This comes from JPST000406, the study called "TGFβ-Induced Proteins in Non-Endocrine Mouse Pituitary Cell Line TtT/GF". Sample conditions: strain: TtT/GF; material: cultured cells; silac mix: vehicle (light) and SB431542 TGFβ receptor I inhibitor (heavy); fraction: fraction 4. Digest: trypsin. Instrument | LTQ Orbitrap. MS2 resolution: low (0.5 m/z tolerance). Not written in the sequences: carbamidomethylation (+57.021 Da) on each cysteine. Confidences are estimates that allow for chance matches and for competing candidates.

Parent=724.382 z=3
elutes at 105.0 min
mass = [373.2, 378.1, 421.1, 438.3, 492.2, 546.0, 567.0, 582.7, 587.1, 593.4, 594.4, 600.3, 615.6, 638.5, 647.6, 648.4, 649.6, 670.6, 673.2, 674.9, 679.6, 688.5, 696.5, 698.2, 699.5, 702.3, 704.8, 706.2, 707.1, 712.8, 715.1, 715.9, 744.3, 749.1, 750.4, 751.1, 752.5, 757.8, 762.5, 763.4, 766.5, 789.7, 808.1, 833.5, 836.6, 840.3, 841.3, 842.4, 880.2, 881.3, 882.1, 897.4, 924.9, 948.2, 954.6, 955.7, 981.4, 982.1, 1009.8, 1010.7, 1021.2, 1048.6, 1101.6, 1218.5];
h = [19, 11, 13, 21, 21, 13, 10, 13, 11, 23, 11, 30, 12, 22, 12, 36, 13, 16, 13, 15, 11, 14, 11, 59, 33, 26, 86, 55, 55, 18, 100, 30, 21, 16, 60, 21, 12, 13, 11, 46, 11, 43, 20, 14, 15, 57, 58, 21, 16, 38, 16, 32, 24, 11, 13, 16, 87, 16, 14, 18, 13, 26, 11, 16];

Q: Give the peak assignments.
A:
m/z 378.1: y4
m/z 492.2: y5
m/z 593.4: y6
m/z 706.2: y7
m/z 763.4: y8
m/z 750.4: y14++
m/z 648.4: b11++
m/z 704.8: b12++
m/z 789.7: b14++
m/z 840.3: b15++
m/z 897.4: b16++
m/z 981.4: b18++
m/z 1009.8: b19++
m/z 594.4: y6 isotope

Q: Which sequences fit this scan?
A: DEGWLAEHMLILGITNPAGK[Label:13C(6)]
Estimated confidence: 99%

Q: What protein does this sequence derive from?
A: Phosphoenolpyruvate carboxykinase [GTP], mitochondrial (Pck2, Q8BH04), residues 275 to 294.

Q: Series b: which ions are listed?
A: b11, b12, b14, b15, b16, b18 and b19.